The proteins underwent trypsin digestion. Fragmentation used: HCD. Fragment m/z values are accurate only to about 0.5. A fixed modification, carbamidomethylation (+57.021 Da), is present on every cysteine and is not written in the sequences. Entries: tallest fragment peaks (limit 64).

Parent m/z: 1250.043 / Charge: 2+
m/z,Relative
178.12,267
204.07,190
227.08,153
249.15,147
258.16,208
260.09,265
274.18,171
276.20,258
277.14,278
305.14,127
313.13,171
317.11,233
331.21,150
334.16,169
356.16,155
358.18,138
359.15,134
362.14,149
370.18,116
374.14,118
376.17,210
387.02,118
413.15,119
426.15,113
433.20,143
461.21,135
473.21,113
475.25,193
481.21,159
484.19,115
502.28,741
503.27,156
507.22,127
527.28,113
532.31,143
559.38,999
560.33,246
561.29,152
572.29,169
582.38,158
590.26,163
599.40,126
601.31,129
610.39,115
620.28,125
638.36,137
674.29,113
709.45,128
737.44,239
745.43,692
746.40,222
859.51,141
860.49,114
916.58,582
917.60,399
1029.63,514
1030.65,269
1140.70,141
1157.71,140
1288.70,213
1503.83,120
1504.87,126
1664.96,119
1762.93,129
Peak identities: {"y2 +EK": 276.20, "y4 +PE": 502.28, "y5 +G": 559.38, "y6 +W": 745.43, "y7 +N": 859.51, "y8 +G": 916.58, "y9 +L": 1029.63, "y10 +Q": 1157.71, "y11 +M": 1288.70, "y13 +NT": 1503.83, "y15 +VC": 1762.93, "b2 +FE": 277.14, "b3 +G": 334.16, "b6 +SGC": 638.36, "b7 +V": 737.44, "y2-H2O": 258.16, "y10-NH3": 1140.70, "b6-H2O": 620.28, "a2": 249.15, "a6": 610.39, "a7": 709.45, "y4 M+1": 503.27, "y5 M+1": 560.33, "y6 M+1": 746.40, "y8 M+1": 917.60, "y9 M+1": 1030.65, "y13 M+1": 1504.87}
Candidates:
- FEGSGCVVCNTMQLGNWGPEEK (confidence 99%)
Modified residues: only the fixed ones; Molecular formula: C105H159N29O36S3; Calculated monoisotopic mass: 2498.0665 Da; Share of listed intensity explained: 58%; Cleavages seen: 14 of 21; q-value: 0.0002; Measured neutral mass: 2498.071 Da; Stretches of unproven order: F1-E2, S4-C6, V8-C9, N10-T11, P19-E20, E21-K22